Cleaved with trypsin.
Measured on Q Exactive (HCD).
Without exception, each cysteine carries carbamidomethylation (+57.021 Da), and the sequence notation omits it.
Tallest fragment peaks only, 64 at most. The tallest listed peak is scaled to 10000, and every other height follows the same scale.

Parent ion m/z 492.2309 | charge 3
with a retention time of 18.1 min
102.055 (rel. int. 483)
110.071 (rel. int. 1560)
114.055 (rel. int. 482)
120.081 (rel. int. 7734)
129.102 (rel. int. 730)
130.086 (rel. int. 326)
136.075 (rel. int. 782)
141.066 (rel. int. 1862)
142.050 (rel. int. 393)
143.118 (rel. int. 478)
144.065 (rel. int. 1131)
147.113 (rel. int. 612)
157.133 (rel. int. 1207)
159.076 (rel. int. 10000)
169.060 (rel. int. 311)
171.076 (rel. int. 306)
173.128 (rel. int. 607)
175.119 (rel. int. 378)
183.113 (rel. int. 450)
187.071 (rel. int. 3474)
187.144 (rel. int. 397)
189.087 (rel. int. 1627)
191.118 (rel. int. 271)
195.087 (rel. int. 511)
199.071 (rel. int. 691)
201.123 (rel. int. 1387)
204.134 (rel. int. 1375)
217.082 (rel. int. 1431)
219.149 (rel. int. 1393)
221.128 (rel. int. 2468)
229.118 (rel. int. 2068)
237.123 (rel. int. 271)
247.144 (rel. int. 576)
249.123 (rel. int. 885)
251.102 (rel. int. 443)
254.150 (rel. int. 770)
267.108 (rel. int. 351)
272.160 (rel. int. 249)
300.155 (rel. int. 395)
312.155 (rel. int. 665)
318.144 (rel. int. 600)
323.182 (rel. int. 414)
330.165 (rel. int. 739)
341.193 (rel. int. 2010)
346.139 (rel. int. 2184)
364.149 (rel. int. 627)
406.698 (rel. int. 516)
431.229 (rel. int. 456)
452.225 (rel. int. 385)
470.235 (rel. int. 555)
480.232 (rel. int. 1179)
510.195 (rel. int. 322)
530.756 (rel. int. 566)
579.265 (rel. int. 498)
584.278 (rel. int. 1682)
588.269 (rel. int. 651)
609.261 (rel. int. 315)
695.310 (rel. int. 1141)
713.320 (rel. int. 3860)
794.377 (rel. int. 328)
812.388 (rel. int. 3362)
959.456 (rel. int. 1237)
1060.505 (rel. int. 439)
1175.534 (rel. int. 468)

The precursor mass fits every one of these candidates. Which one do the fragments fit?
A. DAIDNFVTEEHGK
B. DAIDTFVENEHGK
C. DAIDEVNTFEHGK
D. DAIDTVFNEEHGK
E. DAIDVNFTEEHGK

B
Matched b and y ions per candidate: 10 for A, 16 for B, 10 for C, 13 for D and 10 for E.

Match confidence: near certain, 99%
Peak assignments:
mz,ion
159.076,a2
120.081,Imm-F
713.320,y6
187.071,b2
812.388,y7
221.128,TF-CO internal
346.139,DTF-H2O internal
229.118,ID internal
341.193,y3
584.278,y5
189.087,DT-CO internal
110.071,Imm-H
217.082,DT internal
219.149,FV-CO internal
201.123,ID-CO internal
204.134,y2
959.456,y8
480.232,y8++
695.310,y6-H2O
249.123,TF internal
330.165,IDT internal
129.102,y1-H2O
199.071,DT-H2O internal
312.155,IDT-H2O internal
588.269,y10++
364.149,DTF internal
147.113,y1
247.144,FV internal
530.756,y9++
470.235,y4
406.698,y7++
195.087,HG internal
579.265,y10-H2O++
102.055,Imm-E
1175.534,y10
1060.505,y9
323.182,y3-H2O
300.155,b3
452.225,y4-H2O
267.108,EH internal
794.377,y7-H2O
130.086,y1-NH3
510.195,ENEH internal
169.060,b2-H2O
272.160,a3